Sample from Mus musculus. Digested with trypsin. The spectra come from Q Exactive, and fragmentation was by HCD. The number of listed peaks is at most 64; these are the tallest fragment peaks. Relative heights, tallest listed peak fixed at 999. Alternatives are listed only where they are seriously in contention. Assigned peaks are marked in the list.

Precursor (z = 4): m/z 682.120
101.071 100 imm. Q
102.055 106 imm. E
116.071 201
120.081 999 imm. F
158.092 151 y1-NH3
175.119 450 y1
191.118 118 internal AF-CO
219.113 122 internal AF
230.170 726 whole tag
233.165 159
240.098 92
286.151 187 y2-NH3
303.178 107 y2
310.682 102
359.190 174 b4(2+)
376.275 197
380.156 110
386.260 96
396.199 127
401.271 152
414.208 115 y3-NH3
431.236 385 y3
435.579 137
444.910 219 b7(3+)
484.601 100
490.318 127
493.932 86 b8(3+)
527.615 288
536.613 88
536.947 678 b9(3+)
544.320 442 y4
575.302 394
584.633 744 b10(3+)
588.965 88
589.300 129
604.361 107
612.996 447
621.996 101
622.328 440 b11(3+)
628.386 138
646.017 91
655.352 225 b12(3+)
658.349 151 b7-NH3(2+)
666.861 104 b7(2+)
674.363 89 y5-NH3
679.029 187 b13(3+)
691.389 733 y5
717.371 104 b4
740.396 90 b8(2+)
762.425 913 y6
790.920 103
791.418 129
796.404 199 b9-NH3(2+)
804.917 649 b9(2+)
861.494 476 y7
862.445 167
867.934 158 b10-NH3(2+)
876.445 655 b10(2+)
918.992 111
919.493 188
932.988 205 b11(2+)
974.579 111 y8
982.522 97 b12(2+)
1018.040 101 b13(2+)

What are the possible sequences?
(tmt)-SERDEK(tmt)EFEE(me)LVAFIQQR
Confidence: probable, 85%
Other candidates: anything else [outside chance, 15%]

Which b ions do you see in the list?
b4, b7, b8, b9, b10, b11, b12 and b13.

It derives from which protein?
Titin (Ttn, A2ASS6), residues 9520 to 9537.